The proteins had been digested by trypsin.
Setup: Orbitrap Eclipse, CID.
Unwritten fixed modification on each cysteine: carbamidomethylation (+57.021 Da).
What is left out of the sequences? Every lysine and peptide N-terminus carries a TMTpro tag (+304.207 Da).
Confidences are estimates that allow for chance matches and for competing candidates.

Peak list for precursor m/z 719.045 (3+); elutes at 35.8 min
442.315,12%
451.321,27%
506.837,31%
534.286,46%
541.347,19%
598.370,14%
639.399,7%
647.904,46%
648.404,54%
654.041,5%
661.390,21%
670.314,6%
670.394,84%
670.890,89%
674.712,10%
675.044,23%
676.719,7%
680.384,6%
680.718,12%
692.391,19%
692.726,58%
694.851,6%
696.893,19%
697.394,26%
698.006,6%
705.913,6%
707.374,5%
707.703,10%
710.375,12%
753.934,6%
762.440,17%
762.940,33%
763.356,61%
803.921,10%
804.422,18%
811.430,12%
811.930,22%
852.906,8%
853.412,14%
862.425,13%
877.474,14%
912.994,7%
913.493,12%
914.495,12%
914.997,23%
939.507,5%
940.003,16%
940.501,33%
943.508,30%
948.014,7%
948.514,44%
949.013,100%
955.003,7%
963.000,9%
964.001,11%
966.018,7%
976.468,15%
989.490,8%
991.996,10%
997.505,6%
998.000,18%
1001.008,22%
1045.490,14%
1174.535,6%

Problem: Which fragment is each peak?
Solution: {"y2²⁺": 442.315, "y1": 451.321, "y3²⁺": 506.837, "b2": 534.286, "y4-H3PO4²⁺": 541.347, "y5-H3PO4²⁺": 598.370, "y6-H3PO4²⁺": 647.904, "y6-H3PO4²⁺ isotope": 648.404, "y6²⁺": 696.893, "y6²⁺ isotope": 697.394, "y8-H3PO4²⁺": 762.440, "b4": 763.356, "b9-H3PO4²⁺": 803.921, "b9-H3PO4²⁺ isotope": 804.422, "y8²⁺": 811.430, "y8²⁺ isotope": 811.930, "b9²⁺": 852.906, "b9²⁺ isotope": 853.412, "b5": 862.425, "b6": 976.468, "b7-H3PO4": 1045.490, "b8-H3PO4": 1174.535}

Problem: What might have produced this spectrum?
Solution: {"NDNDVNS(ph)EKK": 0.99}

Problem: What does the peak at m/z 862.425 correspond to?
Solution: m/z 862.425 is assigned as b5, that is, the first 5 residues (NDNDV), charge 1+.